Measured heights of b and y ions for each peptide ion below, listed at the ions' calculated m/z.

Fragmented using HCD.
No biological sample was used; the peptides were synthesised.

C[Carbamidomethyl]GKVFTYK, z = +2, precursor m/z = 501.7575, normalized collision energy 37
[147.11] 1000 y1
[218.06] 120 b2
[310.18] 410 y2
[346.15] 240 b3
[411.22] 230 y3
[421.74] 30 y7²⁺
[445.22] 210 b4
[558.29] 280 y4
[592.29] 100 b5
[657.36] 300 y5
[693.34] 150 b6
[785.46] 90 y6
[842.48] 90 y7

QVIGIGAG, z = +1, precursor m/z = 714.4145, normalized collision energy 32
[204.10] 140 y3
[228.13] 1000 b2
[317.18] 80 y4
[341.22] 390 b3
[374.20] 110 y5
[398.24] 690 b4
[487.29] 310 y6
[511.32] 130 b5

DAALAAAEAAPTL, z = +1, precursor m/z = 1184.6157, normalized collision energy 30
[187.07] 50 b2
[233.15] 60 y2
[258.11] 410 b3
[330.20] 410 y3
[371.19] 390 b4
[401.24] 70 y4
[442.23] 790 b5
[513.27] 1000 b6
[584.30] 750 b7
[713.35] 930 b8
[784.38] 580 b9
[855.42] 100 b10

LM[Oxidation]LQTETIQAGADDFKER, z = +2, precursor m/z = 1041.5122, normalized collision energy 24
[261.13] 400 b2
[579.32] 600 y4
[694.35] 400 y5
[732.36] 200 b6
[911.45] 800 y16²⁺
[937.44] 800 y8
[1008.47] 800 y9
[1136.53] 1000 y10
[1249.62] 400 y11
[1350.66] 600 y12
[1479.71] 400 y13
[1580.76] 400 y14

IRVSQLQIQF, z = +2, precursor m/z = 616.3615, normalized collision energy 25
[166.09] 200 y1
[270.19] 40 b2
[292.68] 10 b5²⁺
[294.14] 320 y2
[349.22] 80 b6²⁺
[369.26] 20 b3
[407.23] 120 y3
[413.25] 430 b7²⁺
[456.29] 40 b4
[469.79] 220 b8²⁺
[533.82] 140 b9²⁺
[535.29] 40 y4
[584.35] 180 b5
[648.37] 20 y5
[697.44] 280 b6
[825.49] 1000 b7
[938.58] 860 b8
[1066.64] 110 b9

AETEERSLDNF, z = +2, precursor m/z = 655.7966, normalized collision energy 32
[166.09] 360 y1
[201.09] 820 b2
[280.13] 170 y2
[302.13] 120 b3
[395.16] 50 y3
[431.18] 40 b4
[516.24] 50 b9²⁺
[560.22] 20 b5
[573.26] 10 b10²⁺
[716.32] 310 b6
[751.37] 190 y6
[803.35] 130 b7
[880.42] 410 y7
[916.44] 210 b8
[1009.46] 340 y8
[1031.46] 860 b9
[1110.51] 1000 y9
[1145.51] 290 b10
[1239.55] 10 y10

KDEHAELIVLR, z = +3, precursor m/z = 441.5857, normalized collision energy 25
[175.12] 140 y1
[194.14] 20 y3²⁺
[244.13] 10 b2
[250.68] 90 y4²⁺
[255.62] 210 b4²⁺
[288.20] 230 y2
[291.14] 160 b5²⁺
[307.22] 50 y5²⁺
[355.66] 540 b6²⁺
[373.17] 10 b3
[387.27] 1000 y3
[407.26] 20 y7²⁺
[412.20] 410 b7²⁺
[468.74] 110 b8²⁺
[475.79] 110 y8²⁺
[500.36] 860 y4
[510.23] 280 b4
[518.28] 30 b9²⁺
[540.31] 70 y9²⁺
[581.27] 70 b5
[597.83] 500 y10²⁺
[613.44] 560 y5
[710.31] 150 b6
[742.48] 240 y6
[813.52] 90 y7
[823.39] 140 b7
[936.48] 20 b8

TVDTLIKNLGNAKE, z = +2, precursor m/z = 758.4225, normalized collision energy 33
[148.06] 70 y1
[201.12] 1000 b2
[276.16] 870 y2
[316.15] 690 b3
[347.19] 290 y3
[417.20] 730 b4
[437.24] 30 y8²⁺
[443.26] 140 b8²⁺
[461.24] 130 y4
[493.79] 60 y9²⁺
[518.26] 370 y5
[530.28] 410 b5
[550.33] 40 y10²⁺
[585.33] 20 b11²⁺
[600.85] 280 y11²⁺
[620.85] 40 b12²⁺
[631.34] 250 y6
[643.37] 140 b6
[658.36] 470 y12²⁺
[684.90] 30 b13²⁺
[707.90] 90 y13²⁺
[745.38] 490 y7
[771.46] 40 b7
[873.48] 860 y8
[885.50] 130 b8
[986.56] 680 y9
[998.59] 110 b9
[1055.61] 60 b10
[1099.65] 270 y10
[1169.65] 130 b11
[1200.69] 150 y11
[1240.69] 120 b12
[1315.72] 550 y12

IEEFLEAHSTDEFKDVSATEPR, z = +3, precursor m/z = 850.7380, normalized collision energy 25
[243.13] 667 b2
[272.17] 667 y2
[660.33] 667 y6
[791.37] 667 y14²⁺
[832.41] 333 b7
[859.90] 333 y15²⁺
[874.43] 667 y8
[895.42] 667 y16²⁺
[896.41] 667 b15²⁺
[945.94] 333 b16²⁺
[959.94] 667 y17²⁺
[1016.48] 667 y18²⁺
[1140.02] 333 b20²⁺
[1154.54] 1000 y20²⁺